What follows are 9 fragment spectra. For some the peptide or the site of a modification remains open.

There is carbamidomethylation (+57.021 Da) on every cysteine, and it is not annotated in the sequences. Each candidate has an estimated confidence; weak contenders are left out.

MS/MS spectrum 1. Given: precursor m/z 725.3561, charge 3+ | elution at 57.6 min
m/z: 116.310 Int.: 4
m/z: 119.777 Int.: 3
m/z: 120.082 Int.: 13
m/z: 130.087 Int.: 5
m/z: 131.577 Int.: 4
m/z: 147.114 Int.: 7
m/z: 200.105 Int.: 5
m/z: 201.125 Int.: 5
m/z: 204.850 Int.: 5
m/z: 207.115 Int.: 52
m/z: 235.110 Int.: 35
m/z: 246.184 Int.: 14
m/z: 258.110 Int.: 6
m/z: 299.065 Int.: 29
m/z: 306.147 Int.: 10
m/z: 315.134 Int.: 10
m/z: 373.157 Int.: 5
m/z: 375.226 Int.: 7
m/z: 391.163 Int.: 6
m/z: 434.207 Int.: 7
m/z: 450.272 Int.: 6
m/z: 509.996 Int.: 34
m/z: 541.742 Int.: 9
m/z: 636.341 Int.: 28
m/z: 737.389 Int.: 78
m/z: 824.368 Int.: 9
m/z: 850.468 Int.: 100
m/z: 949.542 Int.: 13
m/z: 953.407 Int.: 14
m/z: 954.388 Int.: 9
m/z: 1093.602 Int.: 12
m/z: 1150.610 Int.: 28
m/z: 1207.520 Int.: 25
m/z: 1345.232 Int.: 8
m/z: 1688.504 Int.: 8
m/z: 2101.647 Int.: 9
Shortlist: {"SFAQDFQEAGGSVLTNFEVK": 0.99}
PTMs: none
Labelled peaks:
y(7)	850.468
y(6)	737.389
a(2)	207.115
b(2)	235.110
y(11)	1150.610
y(5)	636.341
b(12)-H2O	1207.520
b(8)	953.407
y(2)	246.184
y(8)	949.542
imm F	120.082
y(10)	1093.602
b(3)	306.147
int. AQD	315.134
b(7)	824.368
y(1)	147.114
y(3)	375.226
b(4)	434.207
int. QE	258.110
int. QDF	391.163
int. AQ	200.105
y(1)-NH3	130.087

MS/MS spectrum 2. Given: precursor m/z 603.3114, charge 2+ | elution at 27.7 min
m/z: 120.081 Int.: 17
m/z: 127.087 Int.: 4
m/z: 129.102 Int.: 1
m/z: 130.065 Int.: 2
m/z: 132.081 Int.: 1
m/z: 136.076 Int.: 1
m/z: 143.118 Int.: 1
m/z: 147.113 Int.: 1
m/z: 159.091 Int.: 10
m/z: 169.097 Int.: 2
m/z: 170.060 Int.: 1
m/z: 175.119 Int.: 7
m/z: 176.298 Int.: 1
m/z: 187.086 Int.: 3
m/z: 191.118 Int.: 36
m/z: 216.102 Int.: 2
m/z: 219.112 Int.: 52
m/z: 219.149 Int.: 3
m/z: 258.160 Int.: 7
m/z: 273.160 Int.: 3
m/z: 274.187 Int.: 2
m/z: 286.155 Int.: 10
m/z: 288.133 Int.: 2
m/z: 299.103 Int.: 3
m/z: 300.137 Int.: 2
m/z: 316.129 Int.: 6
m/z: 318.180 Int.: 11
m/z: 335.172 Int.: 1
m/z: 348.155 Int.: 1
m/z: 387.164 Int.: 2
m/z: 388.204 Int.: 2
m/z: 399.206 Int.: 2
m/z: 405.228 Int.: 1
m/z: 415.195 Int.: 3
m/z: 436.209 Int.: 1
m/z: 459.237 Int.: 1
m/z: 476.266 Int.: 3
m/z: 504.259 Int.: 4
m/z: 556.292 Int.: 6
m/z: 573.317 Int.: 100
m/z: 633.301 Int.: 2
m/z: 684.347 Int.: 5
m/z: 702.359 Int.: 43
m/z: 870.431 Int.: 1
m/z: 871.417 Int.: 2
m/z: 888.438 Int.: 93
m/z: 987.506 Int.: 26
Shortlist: {"AFVWEPAMVR": 0.99}
PTMs: none
Labelled peaks:
y(5)	573.317
y(7)	888.438
b(2)	219.112
y(6)	702.359
a(2)	191.118
y(8)	987.506
imm F	120.081
b(3)	318.180
int. VW	286.155
imm W	159.091
int. VW-CO	258.160
y(1)	175.119
y(5)-NH3	556.292
int. WE	316.129
y(6)-H2O	684.347
b(4)	504.259
y(4)	476.266
int. VWE	415.195
int. PAM	300.137
b(5)	633.301
int. WE-CO	288.133
y(7)-NH3	871.417
y(3)-NH3	388.204
y(2)	274.187
int. PA	169.097
int. PAMV	399.206
y(4)-NH3	459.237
y(7)-H2O	870.431
y(3)	405.228
y(7)-NH3^2+	436.209

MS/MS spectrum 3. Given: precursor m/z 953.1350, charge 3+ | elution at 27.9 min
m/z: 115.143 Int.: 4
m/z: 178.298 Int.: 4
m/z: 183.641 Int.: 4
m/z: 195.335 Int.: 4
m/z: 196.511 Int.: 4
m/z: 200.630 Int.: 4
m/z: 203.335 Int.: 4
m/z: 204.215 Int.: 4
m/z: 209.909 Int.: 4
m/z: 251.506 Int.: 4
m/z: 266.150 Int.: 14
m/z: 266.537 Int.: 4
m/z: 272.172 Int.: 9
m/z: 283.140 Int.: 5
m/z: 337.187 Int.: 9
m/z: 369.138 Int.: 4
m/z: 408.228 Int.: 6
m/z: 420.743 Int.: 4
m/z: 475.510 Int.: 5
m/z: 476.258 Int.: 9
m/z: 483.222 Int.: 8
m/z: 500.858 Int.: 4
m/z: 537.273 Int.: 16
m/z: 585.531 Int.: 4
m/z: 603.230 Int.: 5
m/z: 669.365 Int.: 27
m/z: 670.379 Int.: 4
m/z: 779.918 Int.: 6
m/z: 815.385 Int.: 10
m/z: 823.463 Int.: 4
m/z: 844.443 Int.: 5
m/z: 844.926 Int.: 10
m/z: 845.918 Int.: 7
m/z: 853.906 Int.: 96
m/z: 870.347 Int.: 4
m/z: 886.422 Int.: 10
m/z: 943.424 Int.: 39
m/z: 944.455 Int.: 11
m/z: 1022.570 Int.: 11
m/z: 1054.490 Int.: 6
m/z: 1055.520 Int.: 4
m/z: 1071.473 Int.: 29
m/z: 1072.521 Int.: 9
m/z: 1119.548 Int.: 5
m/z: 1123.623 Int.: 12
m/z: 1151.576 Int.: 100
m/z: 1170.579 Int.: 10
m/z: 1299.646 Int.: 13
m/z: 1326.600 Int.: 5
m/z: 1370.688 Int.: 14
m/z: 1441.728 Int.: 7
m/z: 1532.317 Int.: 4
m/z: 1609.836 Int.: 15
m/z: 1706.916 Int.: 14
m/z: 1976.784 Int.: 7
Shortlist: {"LRAQEAPGQAEPPAAAEVQGAGNENEPR": 0.60}
Labelled peaks:
b(11)	1151.576
y(17)^2+	853.906
y(9)	943.424
y(10)	1071.473
b(6)	669.365
int. PPA	266.150
int. PPAA	337.187
y(2)	272.172
b(9)^2+	476.258
int. PGQAE	483.222
int. PGQ	283.140

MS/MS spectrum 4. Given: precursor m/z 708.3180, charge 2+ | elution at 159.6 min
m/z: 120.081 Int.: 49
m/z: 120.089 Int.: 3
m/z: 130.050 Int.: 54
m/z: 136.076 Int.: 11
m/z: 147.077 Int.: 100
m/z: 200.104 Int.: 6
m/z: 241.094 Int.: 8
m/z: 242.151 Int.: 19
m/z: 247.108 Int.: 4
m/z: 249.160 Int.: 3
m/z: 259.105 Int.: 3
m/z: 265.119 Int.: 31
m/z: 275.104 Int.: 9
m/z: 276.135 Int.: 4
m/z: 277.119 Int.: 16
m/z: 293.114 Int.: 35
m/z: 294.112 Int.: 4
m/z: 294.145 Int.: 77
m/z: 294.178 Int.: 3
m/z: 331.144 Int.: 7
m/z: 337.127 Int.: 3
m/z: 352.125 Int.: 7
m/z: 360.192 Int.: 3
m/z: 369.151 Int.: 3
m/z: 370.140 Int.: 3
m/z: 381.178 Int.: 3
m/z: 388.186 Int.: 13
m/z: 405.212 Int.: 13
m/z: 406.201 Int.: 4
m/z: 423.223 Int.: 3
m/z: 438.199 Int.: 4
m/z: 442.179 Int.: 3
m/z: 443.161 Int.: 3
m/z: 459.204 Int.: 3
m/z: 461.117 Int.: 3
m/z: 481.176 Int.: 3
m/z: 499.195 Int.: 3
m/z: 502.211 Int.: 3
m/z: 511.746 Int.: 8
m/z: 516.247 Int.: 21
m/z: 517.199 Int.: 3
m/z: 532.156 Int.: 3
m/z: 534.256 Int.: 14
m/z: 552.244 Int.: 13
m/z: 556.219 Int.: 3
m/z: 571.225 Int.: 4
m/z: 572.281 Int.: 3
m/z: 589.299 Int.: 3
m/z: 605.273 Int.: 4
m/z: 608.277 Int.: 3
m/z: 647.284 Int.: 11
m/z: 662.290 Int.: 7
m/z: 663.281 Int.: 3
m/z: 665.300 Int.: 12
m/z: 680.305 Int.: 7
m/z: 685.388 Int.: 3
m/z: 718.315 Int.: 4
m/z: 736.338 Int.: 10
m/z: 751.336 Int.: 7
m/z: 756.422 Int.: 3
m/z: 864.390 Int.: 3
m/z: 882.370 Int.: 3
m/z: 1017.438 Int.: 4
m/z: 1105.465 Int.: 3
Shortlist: {"EYLQMAQNGSFQ": 0.99}
PTMs: none
Labelled peaks:
y(1)	147.077
y(2)	294.145
y(1)-NH3	130.050
imm F	120.081
b(2)	293.114
a(2)	265.119
b(4)-H2O	516.247
int. LQ	242.151
y(2)-NH3	277.119
b(4)	534.256
int. YLQ	405.212
y(5)	552.244
b(3)-H2O	388.186
b(5)	665.300
b(5)-H2O	647.284
imm Y	136.076
b(6)	736.338
b(2)-H2O	275.104
int. NGS-H2O	241.094
y(7)	751.336
int. QMA	331.144
y(6)-H2O	662.290
y(6)	680.305
int. AQ	200.104
y(2)-H2O	276.135
b(6)-H2O	718.315
b(3)	406.201
b(9)-H2O	1017.438
y(4)	438.199
b(10)-NH3	1105.465
int. QMAQ	459.204
y(6)-NH3	663.281
int. NGS	259.105
b(7)	864.390
y(3)	381.178
y(8)	882.370

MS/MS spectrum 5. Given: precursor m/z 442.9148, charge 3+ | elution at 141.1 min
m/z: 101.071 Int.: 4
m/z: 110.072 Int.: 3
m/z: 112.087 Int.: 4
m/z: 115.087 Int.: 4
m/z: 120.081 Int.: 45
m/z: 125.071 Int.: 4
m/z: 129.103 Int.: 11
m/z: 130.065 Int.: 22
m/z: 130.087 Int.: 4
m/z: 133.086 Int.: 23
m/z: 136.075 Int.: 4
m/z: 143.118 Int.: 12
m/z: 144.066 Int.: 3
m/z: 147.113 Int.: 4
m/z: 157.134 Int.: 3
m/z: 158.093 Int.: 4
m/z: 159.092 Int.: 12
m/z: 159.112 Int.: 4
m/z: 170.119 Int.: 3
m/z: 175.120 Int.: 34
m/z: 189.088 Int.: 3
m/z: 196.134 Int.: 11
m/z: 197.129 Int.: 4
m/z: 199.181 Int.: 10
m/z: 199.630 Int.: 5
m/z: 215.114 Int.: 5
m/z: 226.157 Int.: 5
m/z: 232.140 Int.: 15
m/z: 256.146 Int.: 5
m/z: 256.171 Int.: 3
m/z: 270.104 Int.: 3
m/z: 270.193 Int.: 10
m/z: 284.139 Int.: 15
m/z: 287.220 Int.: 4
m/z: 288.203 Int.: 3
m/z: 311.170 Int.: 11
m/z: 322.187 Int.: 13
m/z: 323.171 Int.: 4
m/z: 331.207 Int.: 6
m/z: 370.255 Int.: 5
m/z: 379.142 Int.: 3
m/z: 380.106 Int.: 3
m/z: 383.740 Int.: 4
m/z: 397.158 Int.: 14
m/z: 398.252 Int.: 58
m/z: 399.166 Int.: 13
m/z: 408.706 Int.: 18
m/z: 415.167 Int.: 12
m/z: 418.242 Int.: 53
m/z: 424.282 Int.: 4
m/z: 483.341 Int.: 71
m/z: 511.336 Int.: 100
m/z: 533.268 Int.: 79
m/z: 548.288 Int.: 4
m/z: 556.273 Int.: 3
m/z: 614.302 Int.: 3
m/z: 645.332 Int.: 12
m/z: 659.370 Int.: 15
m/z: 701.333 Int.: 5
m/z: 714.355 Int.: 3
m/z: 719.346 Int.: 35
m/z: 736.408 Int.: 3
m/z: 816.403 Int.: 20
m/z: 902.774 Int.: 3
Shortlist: {"RIQLPWDSVGR": 0.99}
PTMs: none
Labelled peaks:
b(4)	511.336
y(5)	533.268
a(4)	483.341
b(3)	398.252
y(4)	418.242
y(6)	719.346
y(1)	175.120
y(7)	816.403
y(7)^2+	408.706
y(2)	232.140
int. PW	284.139
int. PWD	399.166
imm W	159.092
b(2)	270.193
y(3)	331.207
int. PW-CO	256.146
y(2)-NH3	215.114
y(6)-H2O	701.333
b(3)^2+	199.630
a(3)	370.255
imm Q	101.071
imm R-NH3	112.087
y(1)-NH3	158.093
b(4)^2+	256.171

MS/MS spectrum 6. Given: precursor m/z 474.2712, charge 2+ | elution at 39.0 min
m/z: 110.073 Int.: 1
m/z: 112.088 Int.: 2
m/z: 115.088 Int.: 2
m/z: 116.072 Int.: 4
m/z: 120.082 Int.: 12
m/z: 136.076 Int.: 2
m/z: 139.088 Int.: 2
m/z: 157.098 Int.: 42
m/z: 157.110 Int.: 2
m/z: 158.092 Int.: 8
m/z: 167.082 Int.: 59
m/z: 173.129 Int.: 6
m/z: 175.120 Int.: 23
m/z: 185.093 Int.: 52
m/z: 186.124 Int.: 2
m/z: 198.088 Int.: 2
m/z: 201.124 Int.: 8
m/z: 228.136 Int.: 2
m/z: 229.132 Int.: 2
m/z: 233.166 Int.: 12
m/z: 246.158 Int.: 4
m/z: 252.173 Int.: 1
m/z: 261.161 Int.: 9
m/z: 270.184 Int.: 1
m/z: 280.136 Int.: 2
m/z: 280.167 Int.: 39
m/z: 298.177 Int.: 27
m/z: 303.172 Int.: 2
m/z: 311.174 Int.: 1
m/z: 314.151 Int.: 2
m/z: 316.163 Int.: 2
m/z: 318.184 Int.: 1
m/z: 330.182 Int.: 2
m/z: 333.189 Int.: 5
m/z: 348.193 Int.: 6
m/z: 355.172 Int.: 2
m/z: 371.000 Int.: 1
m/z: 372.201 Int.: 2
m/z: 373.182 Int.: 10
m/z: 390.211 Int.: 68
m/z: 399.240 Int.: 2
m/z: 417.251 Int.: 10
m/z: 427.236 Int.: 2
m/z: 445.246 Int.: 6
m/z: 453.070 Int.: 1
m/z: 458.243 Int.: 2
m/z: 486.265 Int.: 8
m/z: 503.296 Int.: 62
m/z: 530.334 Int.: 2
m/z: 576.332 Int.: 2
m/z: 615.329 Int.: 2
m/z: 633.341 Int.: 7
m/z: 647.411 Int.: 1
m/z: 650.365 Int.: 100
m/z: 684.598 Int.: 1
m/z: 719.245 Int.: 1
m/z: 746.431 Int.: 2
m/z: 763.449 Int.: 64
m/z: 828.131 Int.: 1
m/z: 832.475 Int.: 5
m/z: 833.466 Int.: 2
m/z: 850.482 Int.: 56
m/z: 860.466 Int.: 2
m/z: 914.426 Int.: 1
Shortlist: {"PSLFLGSAR": 0.99}
PTMs: none
Labelled peaks:
y(6)	650.365
y(4)	390.211
y(7)	763.449
y(5)	503.296
b(2)-H2O	167.082
y(8)	850.482
b(2)	185.093
a(2)	157.098
b(3)-H2O	280.167
b(3)	298.177
y(1)	175.120
imm F	120.082
int. LF-CO	233.166
y(4)-NH3	373.182
a(4)	417.251
int. LF	261.161
y(1)-NH3	158.092
y(5)-NH3	486.265
int. SL	201.124
y(6)-NH3	633.341
int. SL-CO	173.129
int. SLF	348.193
b(4)	445.246
y(8)-H2O	832.475
y(3)	333.189
y(2)	246.158
b(4)-H2O	427.236
y(1)-H2O	157.110
int. SLF-H2O	330.182
y(3)-NH3	316.163
y(4)-H2O	372.201
y(2)-NH3	229.132
imm R-NH3	112.088
a(3)	270.184
int. FLG	318.184

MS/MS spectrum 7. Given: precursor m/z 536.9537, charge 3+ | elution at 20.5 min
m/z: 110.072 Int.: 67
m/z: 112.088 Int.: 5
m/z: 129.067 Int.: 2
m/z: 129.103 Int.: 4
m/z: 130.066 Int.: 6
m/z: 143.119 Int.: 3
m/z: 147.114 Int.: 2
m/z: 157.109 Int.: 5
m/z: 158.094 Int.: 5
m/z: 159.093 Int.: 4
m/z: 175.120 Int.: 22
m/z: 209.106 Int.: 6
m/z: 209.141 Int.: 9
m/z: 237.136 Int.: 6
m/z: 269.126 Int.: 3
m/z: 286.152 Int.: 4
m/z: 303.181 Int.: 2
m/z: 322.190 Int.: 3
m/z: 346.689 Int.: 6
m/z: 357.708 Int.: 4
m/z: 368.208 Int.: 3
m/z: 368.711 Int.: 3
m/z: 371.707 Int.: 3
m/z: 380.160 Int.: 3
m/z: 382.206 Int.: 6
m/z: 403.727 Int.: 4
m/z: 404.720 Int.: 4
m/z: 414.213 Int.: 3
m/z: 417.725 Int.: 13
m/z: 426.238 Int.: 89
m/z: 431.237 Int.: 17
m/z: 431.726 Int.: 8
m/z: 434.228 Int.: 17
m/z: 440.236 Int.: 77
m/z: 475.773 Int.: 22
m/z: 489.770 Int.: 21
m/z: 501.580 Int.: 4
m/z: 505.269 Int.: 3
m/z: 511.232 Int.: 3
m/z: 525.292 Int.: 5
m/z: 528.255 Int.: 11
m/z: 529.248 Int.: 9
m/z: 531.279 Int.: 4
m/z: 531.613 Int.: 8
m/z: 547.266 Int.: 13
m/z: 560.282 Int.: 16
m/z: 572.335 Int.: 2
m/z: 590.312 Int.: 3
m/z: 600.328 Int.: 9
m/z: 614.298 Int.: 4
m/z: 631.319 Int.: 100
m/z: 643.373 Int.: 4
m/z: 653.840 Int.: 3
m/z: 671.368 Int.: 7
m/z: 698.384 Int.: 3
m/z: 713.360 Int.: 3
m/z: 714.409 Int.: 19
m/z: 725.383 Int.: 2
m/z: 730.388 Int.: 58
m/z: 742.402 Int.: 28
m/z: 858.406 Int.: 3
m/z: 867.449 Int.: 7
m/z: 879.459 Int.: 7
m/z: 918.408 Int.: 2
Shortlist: {"RKWEAAHVAEQQR": 0.99}
PTMs: none
Labelled peaks:
y(5)	631.319
b(7)^2+	440.236
imm H	110.072
y(6)	730.388
b(6)	742.402
y(1)	175.120
b(8)^2+	489.770
a(6)	714.409
y(3)	431.237
y(7)^2+	434.228
y(4)	560.282
b(4)	600.328
int. HV-CO	209.141
b(7)-NH3^2+	431.726
precursor-NH3^3+ iso1	531.613
b(5)	671.368
b(7)	879.459
y(7)	867.449
int. AH	209.106
int. HV	237.136
b(9)^2+	525.292
y(1)-H2O	157.109
y(1)-NH3	158.094
imm R-NH3	112.088
precursor-NH3^3+	531.279
a(5)	643.373
y(5)-NH3	614.298
y(2)-NH3	286.152
imm W	159.093
y(3)-NH3	414.213
b(11)^2+	653.840
b(6)^2+	371.707
y(6)-NH3	713.360
y(9)^2+	505.269
a(4)	572.335
b(6)-NH3	725.383
y(2)	303.181

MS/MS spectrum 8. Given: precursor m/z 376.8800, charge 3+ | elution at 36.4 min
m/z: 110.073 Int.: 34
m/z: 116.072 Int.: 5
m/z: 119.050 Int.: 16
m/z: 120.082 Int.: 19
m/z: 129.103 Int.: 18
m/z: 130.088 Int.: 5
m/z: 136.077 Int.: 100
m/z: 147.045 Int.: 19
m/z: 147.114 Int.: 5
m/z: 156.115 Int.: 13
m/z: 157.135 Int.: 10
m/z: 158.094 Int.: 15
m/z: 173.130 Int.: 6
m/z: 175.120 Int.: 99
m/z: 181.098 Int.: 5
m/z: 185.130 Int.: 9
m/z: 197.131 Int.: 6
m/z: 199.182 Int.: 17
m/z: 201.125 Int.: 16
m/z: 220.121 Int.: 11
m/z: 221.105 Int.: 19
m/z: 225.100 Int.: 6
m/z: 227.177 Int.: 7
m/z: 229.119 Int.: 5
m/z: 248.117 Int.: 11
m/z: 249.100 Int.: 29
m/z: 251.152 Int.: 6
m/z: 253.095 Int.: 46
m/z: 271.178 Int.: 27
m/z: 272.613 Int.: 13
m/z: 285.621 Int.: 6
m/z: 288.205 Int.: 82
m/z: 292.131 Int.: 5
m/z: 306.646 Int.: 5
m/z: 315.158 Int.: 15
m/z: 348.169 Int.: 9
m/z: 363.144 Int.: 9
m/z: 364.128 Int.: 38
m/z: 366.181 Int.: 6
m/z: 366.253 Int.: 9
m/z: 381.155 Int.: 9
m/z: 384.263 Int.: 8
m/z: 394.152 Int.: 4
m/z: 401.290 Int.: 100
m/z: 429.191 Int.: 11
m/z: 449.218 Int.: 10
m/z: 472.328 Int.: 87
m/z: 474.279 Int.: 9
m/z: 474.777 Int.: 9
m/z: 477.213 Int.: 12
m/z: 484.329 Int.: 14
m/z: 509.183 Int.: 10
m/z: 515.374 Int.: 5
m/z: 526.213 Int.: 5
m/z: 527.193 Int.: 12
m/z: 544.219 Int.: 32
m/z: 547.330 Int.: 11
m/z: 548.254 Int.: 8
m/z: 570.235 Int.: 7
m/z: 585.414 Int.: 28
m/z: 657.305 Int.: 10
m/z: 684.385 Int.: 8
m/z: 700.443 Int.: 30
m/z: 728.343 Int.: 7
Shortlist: {"YQHDLALLR": 0.99}
PTMs: none
Labelled peaks:
imm Y	136.077
y(3)	401.290
y(1)	175.120
y(4)	472.328
y(2)	288.205
int. HD	253.095
imm H	110.073
b(4)	544.219
y(6)	700.443
y(5)	585.414
y(2)-NH3	271.178
int. LL-CO	199.182
int. DL-CO	201.125
y(1)-NH3	158.094
b(4)^2+	272.613
b(4)-NH3	527.193
b(3)	429.191
int. LA-CO	157.135
b(5)	657.305
y(8)-H2O^2+ iso1	474.777
y(8)-H2O^2+	474.279
int. QHD	381.155
int. LA	185.130
y(3)-NH3	384.263
int. LL	227.177
b(6)	728.343
int. HDL	366.181
int. HD-CO	225.100
int. DL	229.119
b(4)-H2O	526.213
b(2)	292.131

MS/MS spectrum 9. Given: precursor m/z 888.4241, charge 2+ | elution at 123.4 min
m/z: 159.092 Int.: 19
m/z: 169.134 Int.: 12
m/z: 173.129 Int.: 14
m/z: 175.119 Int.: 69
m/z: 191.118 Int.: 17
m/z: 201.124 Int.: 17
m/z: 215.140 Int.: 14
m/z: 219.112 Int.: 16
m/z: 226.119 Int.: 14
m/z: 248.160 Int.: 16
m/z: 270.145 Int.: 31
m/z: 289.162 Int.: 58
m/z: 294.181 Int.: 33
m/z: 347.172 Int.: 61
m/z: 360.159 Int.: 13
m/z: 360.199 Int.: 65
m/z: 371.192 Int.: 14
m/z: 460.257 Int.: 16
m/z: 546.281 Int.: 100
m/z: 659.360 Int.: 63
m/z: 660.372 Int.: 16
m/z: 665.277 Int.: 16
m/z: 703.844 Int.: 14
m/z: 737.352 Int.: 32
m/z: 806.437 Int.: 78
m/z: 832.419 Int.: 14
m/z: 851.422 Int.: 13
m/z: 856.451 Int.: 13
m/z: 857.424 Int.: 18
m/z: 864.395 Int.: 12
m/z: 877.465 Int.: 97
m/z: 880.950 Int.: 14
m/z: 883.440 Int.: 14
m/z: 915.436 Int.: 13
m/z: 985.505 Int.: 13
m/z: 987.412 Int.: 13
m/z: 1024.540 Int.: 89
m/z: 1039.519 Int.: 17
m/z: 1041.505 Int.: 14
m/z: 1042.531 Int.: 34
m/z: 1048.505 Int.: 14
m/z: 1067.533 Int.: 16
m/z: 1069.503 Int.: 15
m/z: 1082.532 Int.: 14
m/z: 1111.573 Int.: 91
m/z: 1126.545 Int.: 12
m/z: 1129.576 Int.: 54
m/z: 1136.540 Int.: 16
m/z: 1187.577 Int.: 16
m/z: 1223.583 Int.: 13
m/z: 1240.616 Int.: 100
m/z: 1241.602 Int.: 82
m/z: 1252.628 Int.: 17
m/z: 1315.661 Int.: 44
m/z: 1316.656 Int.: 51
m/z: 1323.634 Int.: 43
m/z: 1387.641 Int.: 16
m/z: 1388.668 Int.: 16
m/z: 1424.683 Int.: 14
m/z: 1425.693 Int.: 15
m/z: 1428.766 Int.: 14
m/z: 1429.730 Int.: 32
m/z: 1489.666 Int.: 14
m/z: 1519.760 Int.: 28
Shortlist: {"SSLTM[Oxidation]ESFAFLWAGGR": 0.99}
PTMs: oxidation on M5
Labelled peaks:
y(5)	546.281
y(11)	1240.616
y(8)	877.465
y(10)	1111.573
y(9)	1024.540
y(7)	806.437
y(1)	175.119
y(4)	360.199
y(6)	659.360
y(3)	289.162
b(3)-H2O	270.145
imm W	159.092
int. FA-CO	191.118
int. SL	201.124
b(6)	665.277
y(12)	1387.641
int. FA	219.112
b(4)-H2O	371.192
int. SL-CO	173.129
int. LT	215.140
y(11)-NH3	1223.583

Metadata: Biological source: Homo sapiens. Fragmentation: HCD.